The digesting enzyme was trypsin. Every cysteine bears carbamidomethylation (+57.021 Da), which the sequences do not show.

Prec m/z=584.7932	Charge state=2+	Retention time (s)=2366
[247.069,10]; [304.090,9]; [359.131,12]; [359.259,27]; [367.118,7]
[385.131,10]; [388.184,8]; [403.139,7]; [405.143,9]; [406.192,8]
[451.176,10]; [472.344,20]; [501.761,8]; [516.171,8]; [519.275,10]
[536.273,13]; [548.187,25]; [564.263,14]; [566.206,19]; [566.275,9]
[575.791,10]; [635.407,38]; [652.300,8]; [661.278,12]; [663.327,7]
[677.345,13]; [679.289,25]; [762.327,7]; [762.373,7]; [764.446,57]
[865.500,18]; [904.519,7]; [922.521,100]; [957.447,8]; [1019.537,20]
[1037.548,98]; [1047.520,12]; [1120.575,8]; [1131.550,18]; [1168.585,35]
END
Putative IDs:
#1 MDGTEYIIVK, confident, 99%
Mods: none
Chemical formula: C52H85N11O17S
Precursor error: -10.9 ppm
Labelled peaks: y8 at 922.521, y9 at 1037.548, y6 at 764.446, y5 at 635.407, precursor at 1168.585, y3 at 359.259, y9-H2O at 1019.537, y4 at 472.344, y7 at 865.500, precursor-H2O++ at 575.791, b2 at 247.069, internal GTEY at 451.176, y9++ at 519.275, b4 at 405.143, b3 at 304.090, b5-H2O at 516.171, internal EYI at 406.192, internal EYI-H2O at 388.184, y8-H2O at 904.519